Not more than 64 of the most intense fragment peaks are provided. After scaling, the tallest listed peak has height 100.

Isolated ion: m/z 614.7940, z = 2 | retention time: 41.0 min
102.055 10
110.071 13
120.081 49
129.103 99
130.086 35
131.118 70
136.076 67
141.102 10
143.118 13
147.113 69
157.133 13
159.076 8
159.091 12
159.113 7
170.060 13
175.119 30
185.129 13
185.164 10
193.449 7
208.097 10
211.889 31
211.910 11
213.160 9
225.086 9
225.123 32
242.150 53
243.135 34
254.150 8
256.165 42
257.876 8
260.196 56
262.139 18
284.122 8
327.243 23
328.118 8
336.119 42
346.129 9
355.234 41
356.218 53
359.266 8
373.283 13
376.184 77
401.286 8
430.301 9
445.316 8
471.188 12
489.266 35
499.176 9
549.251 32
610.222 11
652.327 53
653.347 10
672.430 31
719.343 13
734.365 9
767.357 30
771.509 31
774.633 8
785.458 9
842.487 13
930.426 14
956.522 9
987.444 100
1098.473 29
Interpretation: IQGYDYINDK
Confidence: 99%
Alternatives: none
PTMs: none | Monoisotopic mass: 1227.5772 Da | Share of listed intensity explained: 48% | Species: Clostridioides difficile | Order taken from the database: I1-Q2
Assignments: 129.103 = y1-H2O+, 130.086 = y1-NH3+, 136.076 = Y immonium, 147.113 = y1+, 225.123 = b2-NH3+, 242.150 = b2+, 262.139 = y2+, 336.119 = GYD internal, 376.184 = y3+, 489.266 = y4+, 549.251 = y9-H2O++, 652.327 = y5+, 767.357 = y6+, 930.426 = y7+, 987.444 = y8+, 1098.473 = y9-NH3+

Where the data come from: The sample was sourced from Clostridioides difficile 630. Experimental condition: strain: 630; material: spores; extract: total spore proteins, urea 8 M. Protein digestion was performed with trypsin. Measured on Q Exactive HF (HCD).